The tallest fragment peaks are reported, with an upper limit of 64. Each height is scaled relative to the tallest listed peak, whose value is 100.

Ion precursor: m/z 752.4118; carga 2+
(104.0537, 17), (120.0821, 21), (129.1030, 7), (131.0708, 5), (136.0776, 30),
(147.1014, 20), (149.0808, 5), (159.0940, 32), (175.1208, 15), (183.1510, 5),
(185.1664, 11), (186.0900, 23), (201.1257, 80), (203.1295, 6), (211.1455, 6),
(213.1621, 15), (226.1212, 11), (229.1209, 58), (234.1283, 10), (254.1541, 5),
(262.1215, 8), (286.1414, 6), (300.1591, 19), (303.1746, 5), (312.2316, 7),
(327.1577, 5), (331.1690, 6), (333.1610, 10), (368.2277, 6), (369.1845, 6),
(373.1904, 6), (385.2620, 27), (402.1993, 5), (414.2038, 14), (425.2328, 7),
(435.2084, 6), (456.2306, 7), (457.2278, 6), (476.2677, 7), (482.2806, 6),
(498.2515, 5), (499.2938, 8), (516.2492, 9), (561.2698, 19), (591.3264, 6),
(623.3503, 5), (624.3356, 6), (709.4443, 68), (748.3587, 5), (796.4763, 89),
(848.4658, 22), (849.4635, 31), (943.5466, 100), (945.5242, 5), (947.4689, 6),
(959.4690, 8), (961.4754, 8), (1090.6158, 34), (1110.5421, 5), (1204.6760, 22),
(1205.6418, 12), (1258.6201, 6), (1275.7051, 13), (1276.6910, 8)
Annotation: 120.0821 (imm(F)), 175.1208 (y1), 183.1510 (internal PL-CO), 186.0900 (internal AN), 201.1257 (a2), 211.1455 (internal PL), 229.1209 (b2), 234.1283 (internal NF-CO), 262.1215 (internal NF), 300.1591 (b3), 333.1610 (internal ANF), 385.2620 (y3), 414.2038 (b4), 482.2806 (y4-NH3), 561.2698 (b5), 709.4443 (y6), 796.4763 (y7), 943.5466 (y8), 1090.6158 (y9), 1275.7051 (y11)
Likeliest peptide: DIANFFSPLNPIR
How sure: secure
Mods: none
Chemical formula: C70H106N18O19
Theoretical neutral mass: 1502.7882 Da
Precursor mass error: +13.9 ppm
Explained intensity: 59%
Backbone bonds with an ion: 8 of 12
Termini: one end was not made by the enzyme
Stretches of unproven order: D1-I2, P8-N10, P11-I12

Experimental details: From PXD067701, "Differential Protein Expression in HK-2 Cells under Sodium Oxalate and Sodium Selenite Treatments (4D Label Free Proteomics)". This one is from Homo sapiens. The sample: strain: HK-2; material: cells; treatment: sodium oxalate. Digestion: trypsin. Acquired on Q Exactive with HCD.